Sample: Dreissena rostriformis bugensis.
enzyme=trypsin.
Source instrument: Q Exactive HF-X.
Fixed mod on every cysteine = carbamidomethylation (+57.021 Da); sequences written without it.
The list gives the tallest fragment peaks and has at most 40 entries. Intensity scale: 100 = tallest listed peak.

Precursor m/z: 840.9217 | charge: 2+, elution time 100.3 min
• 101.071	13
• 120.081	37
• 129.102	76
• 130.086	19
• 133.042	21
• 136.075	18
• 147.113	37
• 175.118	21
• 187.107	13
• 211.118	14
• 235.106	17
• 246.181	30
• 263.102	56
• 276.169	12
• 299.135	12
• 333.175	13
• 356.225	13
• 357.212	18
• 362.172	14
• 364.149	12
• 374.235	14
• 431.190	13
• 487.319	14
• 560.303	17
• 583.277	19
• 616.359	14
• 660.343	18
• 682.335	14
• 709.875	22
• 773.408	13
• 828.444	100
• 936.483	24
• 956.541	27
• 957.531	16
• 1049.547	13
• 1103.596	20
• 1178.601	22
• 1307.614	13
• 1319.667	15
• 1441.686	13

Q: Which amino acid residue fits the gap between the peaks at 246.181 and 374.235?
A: Measured gap 128.054 versus residue mass 128.059: a match to glutamine (Q).

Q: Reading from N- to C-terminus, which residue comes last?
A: The residue is lysine (K).

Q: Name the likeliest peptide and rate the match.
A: FDVSEFKPDEIQVK, probability 90%

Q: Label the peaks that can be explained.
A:
m/z 828.444: y7
m/z 129.102: y1-H2O
m/z 263.102: b2
m/z 147.113: y1
m/z 120.081: F immonium
m/z 246.181: y2
m/z 956.541: y8
m/z 709.875: y12 2+
m/z 1103.596: y9
m/z 130.086: y1-NH3
m/z 357.212: y3-NH3
m/z 660.343: y11 2+
m/z 235.106: a2
m/z 1319.667: y11
m/z 487.319: y4
m/z 682.335: internal PDEIQV
m/z 362.172: b3
m/z 374.235: y3
m/z 616.359: y5
m/z 356.225: y3-H2O
m/z 187.107: internal VS
m/z 431.190: b4-H2O
m/z 101.071: Q immonium
m/z 1307.614: b11
m/z 276.169: internal FK
m/z 364.149: internal SEF

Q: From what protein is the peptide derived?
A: SHSP domain-containing protein (DPMN_007994, A0A9D4RWX0, Dreissena polymorpha), residues 91 to 104.

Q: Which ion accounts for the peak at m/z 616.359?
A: The signal at m/z 616.359 corresponds to y5, namely the last 5 residues (EIQVK), charge 1+.

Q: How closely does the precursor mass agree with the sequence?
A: The expected m/z is 840.9276, making the error -7.0 ppm.